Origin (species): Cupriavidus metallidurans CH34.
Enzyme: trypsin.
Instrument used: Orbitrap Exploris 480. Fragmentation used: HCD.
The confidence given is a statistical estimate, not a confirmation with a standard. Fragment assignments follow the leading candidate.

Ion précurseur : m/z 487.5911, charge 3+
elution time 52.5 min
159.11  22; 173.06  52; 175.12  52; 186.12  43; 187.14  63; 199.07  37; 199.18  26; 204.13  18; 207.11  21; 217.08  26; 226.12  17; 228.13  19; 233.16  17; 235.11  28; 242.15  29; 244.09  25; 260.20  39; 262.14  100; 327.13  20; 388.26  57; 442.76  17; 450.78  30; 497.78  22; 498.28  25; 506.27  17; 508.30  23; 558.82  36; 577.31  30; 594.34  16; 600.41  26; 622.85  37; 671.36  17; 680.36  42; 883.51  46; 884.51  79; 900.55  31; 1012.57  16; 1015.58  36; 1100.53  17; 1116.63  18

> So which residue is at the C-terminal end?
K, lysine.

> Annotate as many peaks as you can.
260.20 → y2 +LK
388.26 → y4 +GA
600.41 → y6 +LV
900.55 → y9 +GDK
450.78 → y9(2+)
1015.58 → y10 +D
508.30 → y10(2+)
1116.63 → y11 +T
558.82 → y11(2+)
594.34 → y12(2+) +A
622.85 → y13(2+) +G
680.36 → y14(2+) +N(deam)
217.08 → b2 +TN(deam)
883.51 → y9-NH3
671.36 → y14-H2O(2+)
199.07 → b2-H2O
327.13 → b4-H2O
173.06 → int. N(deam)G
228.13 → int. VGA
242.15 → int. GAL
244.09 → int. N(deam)GA

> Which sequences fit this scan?
TN(deam)GATDGDKLVGALK
Estimated probability: 99%